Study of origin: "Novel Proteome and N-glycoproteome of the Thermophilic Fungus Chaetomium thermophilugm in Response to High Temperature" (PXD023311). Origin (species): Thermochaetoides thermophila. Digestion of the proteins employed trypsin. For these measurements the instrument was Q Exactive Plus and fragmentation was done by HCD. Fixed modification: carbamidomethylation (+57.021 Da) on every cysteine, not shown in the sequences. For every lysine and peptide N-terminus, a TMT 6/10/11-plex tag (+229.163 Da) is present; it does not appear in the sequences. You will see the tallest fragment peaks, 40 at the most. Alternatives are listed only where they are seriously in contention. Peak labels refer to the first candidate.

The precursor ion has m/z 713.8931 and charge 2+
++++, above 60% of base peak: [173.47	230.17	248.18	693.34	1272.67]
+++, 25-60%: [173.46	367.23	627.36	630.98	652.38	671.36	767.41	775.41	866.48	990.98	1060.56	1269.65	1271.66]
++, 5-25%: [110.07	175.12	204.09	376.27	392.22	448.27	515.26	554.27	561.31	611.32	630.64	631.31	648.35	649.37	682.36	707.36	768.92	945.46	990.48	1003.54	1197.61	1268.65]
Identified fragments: 376.27: y1 +K, 652.38: y3 +FE, 767.41: y4 +D, 866.48: y5 +V, 1003.54: y6 +H, 1060.56: y7 +G, 367.23: b1 +H, 561.31: b3 +GH, 775.41: b5 +VD, 110.07: imm. H, 230.17: cleaved tag
Proposed sequence: HGHVDFEK (very strong)
PTMs: only the fixed ones | Formula: C59[13C]8H101N15[15N]2O17 | Calculated mass: 1425.7770 Da | Error: -3.8 ppm | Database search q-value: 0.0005 | Source protein: Vacuolar protein sorting/targeting protein 10 (CTHT_0009300, G0S0A2) | Location: 351-358 | Observed mass: 1425.772 Da